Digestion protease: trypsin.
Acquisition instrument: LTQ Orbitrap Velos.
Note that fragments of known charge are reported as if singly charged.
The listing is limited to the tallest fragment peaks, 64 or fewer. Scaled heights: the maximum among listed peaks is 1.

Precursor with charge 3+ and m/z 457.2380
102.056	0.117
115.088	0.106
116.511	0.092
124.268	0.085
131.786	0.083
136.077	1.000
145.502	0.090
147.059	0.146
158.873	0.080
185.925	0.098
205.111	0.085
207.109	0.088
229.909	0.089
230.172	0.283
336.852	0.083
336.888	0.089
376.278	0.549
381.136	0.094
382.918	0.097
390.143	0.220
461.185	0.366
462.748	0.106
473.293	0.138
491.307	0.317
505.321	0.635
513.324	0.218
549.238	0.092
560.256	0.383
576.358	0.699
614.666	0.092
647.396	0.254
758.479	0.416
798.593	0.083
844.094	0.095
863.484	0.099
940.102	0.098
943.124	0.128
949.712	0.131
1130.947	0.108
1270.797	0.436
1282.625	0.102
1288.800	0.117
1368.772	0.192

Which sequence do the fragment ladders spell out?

The 3+ precursor ion, m/z 457.2380, has neutral mass 1368.692 Da.

The y series goes from the C-terminus, and its starting value is water plus a proton (19.018):
y1 376.278: +357.260 = K(+229.16)
y2 505.321: +129.043 = E
y3 576.358: +71.037 = A
y4 647.396: +71.038 = A
From the last y ion to the intact peptide (MH+): 722.30 = residues left unassigned

The b-ion series, read from the N-terminus, with a start of 1.007 (one proton):
b ion 390.143: +389.136 = residues left unassigned
b ion 461.185: +71.042 = A
b ion 560.256: +99.071 = V

b 560.256 plus y 647.396 differs from the neutral mass plus two protons by 163.05 = Y

From these steps alone: [389.136]AVYAAEK[TMT6plex].

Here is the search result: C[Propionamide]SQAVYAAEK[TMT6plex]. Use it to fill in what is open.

Gap 389.136 -> C[Propionamide]SQ (389.137)
Calculated mass 1368.691 Da; observed 1368.692 Da.

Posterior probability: 99%
Matched peaks:
mz,ion
102.056,E immonium
136.077,Y immonium
147.059,a1
230.172,whole tag
376.278,y1
390.143,b3
461.185,b4
505.321,y2
560.256,b5
576.358,y3
647.396,y4